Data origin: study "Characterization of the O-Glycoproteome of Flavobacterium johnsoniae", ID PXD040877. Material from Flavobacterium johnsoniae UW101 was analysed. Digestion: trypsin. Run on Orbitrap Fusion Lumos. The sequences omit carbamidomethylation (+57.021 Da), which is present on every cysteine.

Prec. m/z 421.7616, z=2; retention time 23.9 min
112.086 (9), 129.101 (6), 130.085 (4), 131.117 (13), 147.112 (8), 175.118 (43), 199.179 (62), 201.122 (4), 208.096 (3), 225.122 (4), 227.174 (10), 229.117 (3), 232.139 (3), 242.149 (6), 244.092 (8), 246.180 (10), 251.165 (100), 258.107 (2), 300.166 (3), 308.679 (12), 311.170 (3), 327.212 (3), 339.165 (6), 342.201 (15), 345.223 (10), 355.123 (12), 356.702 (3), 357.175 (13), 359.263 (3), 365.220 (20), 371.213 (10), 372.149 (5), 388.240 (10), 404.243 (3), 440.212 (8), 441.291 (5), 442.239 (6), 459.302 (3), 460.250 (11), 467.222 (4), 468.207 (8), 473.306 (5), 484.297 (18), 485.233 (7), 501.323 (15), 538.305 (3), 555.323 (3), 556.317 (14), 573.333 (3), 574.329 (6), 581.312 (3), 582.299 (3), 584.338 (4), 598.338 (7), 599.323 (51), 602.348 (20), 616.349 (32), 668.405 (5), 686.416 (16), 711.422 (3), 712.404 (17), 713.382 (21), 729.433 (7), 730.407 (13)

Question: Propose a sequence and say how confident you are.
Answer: LIDLGRR (0.90)

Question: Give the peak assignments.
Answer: 175.118 y1; 388.240 y3; 501.323 y4; 251.165 y4^2; 616.349 y5; 308.679 y5^2; 729.433 y6; 365.220 y6^2; 227.174 b2; 342.201 b3; 668.405 b6; 371.213 y3-NH3; 484.297 y4-NH3; 598.338 y5-H2O; 599.323 y5-NH3; 300.166 y5-NH3^2; 711.422 y6-H2O; 712.404 y6-NH3; 199.179 a2; 201.122 int. ID-CO; 229.117 int. ID; 327.212 int. LGR; 442.239 int. DLGR; 112.086 R-NH3 immonium
Probable co-eluting peptide: LQENLVK [z=2] - 147.112 y1; 242.149 b2; 246.180 y2; 359.263 y3; 473.306 y4; 485.233 b4; 602.348 y5; 730.407 y6